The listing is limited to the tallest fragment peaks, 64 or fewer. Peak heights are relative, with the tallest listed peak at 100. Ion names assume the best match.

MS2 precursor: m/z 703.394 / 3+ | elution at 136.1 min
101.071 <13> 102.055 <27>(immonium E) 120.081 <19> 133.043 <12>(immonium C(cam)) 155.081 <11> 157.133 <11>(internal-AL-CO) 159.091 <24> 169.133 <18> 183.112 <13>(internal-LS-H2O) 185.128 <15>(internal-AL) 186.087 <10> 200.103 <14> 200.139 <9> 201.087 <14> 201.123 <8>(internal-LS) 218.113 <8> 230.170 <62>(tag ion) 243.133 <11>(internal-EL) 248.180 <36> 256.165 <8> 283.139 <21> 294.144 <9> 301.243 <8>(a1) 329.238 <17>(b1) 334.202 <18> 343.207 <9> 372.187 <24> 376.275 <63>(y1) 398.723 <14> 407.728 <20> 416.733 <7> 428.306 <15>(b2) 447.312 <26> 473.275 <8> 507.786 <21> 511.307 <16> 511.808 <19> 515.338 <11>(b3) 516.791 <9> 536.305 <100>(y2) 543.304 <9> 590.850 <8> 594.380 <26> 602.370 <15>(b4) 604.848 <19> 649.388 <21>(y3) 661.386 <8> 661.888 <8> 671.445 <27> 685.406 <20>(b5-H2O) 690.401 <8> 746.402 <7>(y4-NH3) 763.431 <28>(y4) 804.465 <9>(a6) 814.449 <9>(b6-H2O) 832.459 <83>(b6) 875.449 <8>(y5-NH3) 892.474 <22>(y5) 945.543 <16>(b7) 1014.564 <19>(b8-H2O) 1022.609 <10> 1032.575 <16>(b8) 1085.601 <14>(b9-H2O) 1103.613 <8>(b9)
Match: (+229.16)-VVSSTELSALENIC(+57.02)K(+229.16)
ID confidence: 99%
Alternative assignments: nothing close
Modifications: a TMT 6/10/11-plex tag on the N-terminus, carbamidomethylation on C14 and a TMT 6/10/11-plex tag on K15; Molecular formula: C85[13C]8H160N20[15N]2O30S; Share of listed intensity explained: 56%; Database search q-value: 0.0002; Source protein: Threonine--tRNA ligase 2, cytoplasmic (Tars3, Q8BLY2); Neutral mass: 2107.160 Da; Order not fixed by the main ion series: T5-E6

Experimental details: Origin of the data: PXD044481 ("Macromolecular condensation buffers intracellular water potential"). Species of origin: Mus musculus. Conditions of this sample: material: primary lung fibroblasts; tmt channels: control, hypoosmotic, hyperosmotic, low temperature, high temperature (duplicates) mixed in one run. The digesting enzyme was trypsin. Instrument: Q Exactive; fragmentation: HCD.